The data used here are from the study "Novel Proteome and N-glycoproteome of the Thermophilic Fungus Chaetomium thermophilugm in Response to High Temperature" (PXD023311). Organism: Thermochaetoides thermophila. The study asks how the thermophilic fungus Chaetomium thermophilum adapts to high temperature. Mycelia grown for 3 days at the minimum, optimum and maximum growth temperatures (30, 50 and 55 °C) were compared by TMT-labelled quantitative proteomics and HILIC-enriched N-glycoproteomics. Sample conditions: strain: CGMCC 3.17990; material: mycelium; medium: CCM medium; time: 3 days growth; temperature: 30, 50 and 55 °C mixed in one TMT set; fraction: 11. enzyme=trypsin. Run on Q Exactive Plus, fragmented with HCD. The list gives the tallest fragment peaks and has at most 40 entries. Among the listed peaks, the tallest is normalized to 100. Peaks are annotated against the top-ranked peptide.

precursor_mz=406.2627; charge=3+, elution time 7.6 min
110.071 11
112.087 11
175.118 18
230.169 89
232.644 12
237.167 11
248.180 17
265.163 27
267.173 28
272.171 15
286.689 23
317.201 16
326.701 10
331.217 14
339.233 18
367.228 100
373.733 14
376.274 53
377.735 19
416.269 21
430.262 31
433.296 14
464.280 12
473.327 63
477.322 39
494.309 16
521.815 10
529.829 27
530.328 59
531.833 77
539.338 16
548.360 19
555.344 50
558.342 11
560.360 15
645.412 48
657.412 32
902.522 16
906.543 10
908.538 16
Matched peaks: 230.169 cleaved tag, 376.274 y_1, 555.344 b_3-NH3, 645.412 y_4, 477.322 y_2, 286.689 b_3^2, 416.269 b_2, 548.360 y_3, 317.201 b_1, 112.087 immonium R-NH3, 326.701 b_4-NH3^2
Best candidate: [TMT6plex]-SVRPATK[TMT6plex] [very strong, 99%]
Modified residues: a TMT 6/10/11-plex tag on the N-terminus and a TMT 6/10/11-plex tag on K7
Chemical formula: C48[13C]8H99N13[15N]2O14
Theoretical neutral mass: 1215.7705 Da
Matched intensity: 34%
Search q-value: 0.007
Order not fixed by the main ion series: none